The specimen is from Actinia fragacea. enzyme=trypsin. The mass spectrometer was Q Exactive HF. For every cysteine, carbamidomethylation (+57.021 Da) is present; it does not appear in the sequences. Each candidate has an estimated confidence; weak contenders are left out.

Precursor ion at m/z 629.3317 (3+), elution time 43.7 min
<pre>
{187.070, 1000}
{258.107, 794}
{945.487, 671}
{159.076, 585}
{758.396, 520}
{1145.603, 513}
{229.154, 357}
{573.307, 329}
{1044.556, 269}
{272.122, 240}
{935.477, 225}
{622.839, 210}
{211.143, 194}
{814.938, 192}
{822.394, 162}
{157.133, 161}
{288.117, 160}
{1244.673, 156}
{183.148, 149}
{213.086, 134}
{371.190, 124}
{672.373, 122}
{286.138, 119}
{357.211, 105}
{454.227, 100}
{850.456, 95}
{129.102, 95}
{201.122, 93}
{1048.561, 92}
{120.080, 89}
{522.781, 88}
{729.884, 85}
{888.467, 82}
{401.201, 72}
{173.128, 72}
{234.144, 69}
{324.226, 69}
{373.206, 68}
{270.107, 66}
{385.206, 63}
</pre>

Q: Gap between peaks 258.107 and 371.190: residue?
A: A difference of 113.083 is observed; it matches leucine or isoleucine (L/I), residue mass 113.084.

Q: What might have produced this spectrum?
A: DAALGDVVTVGQCRPLSK
Assignment confidence: almost certain, 99%

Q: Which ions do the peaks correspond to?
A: 129.102 (y1-H2O+) | 159.076 (a2+) | 173.128 (VT-CO internal) | 187.070 (b2+) | 201.122 (VT internal) | 234.144 (y2+) | 258.107 (b3+) | 272.122 (GDV internal) | 286.138 (LGD internal) | 357.211 (VTVG internal) | 371.190 (b4+) | 385.206 (LGDV internal) | 522.781 (y9++) | 573.307 (y10++) | 622.839 (y11++) | 672.373 (y12++) | 729.884 (y13++) | 758.396 (y14++) | 814.938 (y15++) | 850.456 (y16++) | 888.467 (y7+) | 945.487 (y8+) | 1044.556 (y9+) | 1145.603 (y10+) | 1244.673 (y11+)
Probably co-isolated: IPIIGTEQYPK, 2+, precursor 629.86. Ions: 211.143 (b2+) | 324.226 (b3+) | 822.394 (y7+) | 935.477 (y8+) | 1048.561 (y9+)